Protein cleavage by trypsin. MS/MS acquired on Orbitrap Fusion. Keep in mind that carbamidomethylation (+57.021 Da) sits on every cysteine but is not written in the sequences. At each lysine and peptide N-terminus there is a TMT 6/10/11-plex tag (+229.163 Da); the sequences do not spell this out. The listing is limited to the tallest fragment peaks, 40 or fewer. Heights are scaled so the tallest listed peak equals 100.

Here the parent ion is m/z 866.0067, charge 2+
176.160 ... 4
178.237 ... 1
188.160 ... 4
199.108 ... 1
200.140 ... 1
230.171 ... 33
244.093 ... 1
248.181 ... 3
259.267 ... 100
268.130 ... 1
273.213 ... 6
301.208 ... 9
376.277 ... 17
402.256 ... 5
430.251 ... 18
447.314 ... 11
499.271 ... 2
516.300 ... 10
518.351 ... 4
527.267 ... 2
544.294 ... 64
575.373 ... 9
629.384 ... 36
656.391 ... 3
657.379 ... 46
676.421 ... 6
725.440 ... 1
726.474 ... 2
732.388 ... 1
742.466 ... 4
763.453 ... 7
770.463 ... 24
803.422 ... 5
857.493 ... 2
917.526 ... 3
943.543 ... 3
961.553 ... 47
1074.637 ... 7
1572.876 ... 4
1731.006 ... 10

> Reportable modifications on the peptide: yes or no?
No, none.

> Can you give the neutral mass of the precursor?
It comes to 1729.999 Da, via (m/z − 1.00728) × 2.

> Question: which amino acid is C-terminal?
Lysine, K.

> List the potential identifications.
AGADLIITYHAK
Reliability: high, 90%
Competing matches: nothing close

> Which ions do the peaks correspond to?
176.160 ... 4 [none]
178.237 ... 1 [none]
188.160 ... 4 [none]
199.108 ... 1 [none]
200.140 ... 1 [none]
230.171 ... 33 [intact tag]
244.093 ... 1 [int. GAD]
248.181 ... 3 [none]
259.267 ... 100 [none]
268.130 ... 1 [none]
273.213 ... 6 [a1]
301.208 ... 9 [b1]
376.277 ... 17 [y1]
402.256 ... 5 [none]
430.251 ... 18 [none]
447.314 ... 11 [y2]
499.271 ... 2 [none]
516.300 ... 10 [a4]
518.351 ... 4 [none]
527.267 ... 2 [none]
544.294 ... 64 [b4]
575.373 ... 9 [none]
629.384 ... 36 [a5]
656.391 ... 3 [none]
657.379 ... 46 [b5]
676.421 ... 6 [none]
725.440 ... 1 [none]
726.474 ... 2 [none]
732.388 ... 1 [none]
742.466 ... 4 [a6]
763.453 ... 7 [none]
770.463 ... 24 [b6]
803.422 ... 5 [none]
857.493 ... 2 [none]
917.526 ... 3 [none]
943.543 ... 3 [none]
961.553 ... 47 [none]
1074.637 ... 7 [none]
1572.876 ... 4 [none]
1731.006 ... 10 [none]

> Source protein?
Delta-aminolevulinic acid dehydratase (hemB, P30950), residues 305 to 316.

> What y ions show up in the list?
y1 and y2.

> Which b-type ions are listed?
b1, b4, b5 and b6.

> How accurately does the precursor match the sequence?
A theoretical m/z of 866.0139 puts the error at -8.3 ppm.